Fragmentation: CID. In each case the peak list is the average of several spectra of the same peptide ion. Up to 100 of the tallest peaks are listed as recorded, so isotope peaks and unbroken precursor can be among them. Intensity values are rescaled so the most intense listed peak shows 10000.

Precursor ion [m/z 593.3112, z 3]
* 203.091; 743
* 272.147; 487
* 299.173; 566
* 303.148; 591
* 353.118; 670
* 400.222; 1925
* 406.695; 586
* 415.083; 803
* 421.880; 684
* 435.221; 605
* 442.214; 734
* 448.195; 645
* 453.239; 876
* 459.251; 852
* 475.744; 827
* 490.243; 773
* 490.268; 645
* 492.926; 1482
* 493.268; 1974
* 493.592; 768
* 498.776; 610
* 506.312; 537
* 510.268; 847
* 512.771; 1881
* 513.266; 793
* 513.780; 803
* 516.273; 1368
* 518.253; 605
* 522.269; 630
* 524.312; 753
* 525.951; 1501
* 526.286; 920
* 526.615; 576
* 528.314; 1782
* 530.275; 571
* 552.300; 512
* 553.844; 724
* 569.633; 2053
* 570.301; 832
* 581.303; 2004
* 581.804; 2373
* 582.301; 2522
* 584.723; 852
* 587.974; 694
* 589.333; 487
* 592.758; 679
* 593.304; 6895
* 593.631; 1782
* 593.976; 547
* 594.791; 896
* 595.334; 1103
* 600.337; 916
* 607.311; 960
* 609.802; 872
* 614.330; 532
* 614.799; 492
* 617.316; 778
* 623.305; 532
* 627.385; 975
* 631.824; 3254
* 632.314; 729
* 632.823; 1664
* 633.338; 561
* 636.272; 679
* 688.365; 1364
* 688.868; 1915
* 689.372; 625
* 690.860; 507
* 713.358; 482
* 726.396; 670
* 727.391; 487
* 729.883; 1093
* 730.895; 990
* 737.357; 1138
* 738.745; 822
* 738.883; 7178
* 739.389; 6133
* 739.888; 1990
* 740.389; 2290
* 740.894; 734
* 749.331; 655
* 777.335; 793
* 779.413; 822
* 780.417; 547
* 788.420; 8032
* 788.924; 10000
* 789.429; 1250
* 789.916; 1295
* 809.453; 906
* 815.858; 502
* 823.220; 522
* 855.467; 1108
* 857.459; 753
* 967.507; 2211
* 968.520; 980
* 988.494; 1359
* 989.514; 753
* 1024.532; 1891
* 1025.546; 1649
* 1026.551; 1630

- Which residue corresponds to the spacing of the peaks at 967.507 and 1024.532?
  The residue matching the gap of 57.025 is glycine (G), residue mass 57.021.

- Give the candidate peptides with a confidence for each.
  SN[Deamidated]VTLTHGPENVKPQR, confident

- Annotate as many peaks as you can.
  y3 400.222
y4 528.314
y5 627.385
y8 967.507
y9 1024.532
y9^2 512.771
y10^2 581.303
y11^2 631.824
y12^2 688.365
y13^2 738.883
y13^3 492.926
y14^2 788.420
y14^3 525.951
b5 516.273
b6 617.316
y8-17^2 475.744
y11-17^2 623.305
y13-18^2 729.883
y14-18^2 779.413
prec^3 593.304
internal TLTH 453.239
y13^3 13C 493.268
y9^2 13C 513.266
y14^3 13C 526.286
y14^3 13C2 526.615
y10^2 13C 581.804
y10^2 13C2 582.301
prec^3 13C 593.631
y12^2 13C 688.868
y12^2 13C2 689.372
y13^2 13C 739.389
y13^2 13C2 739.888
y13^2 13C3 740.389
y14^2 13C 788.924
y14^2 13C2 789.429
y8 13C 968.520
y9 13C 1025.546
y9 13C2 1026.551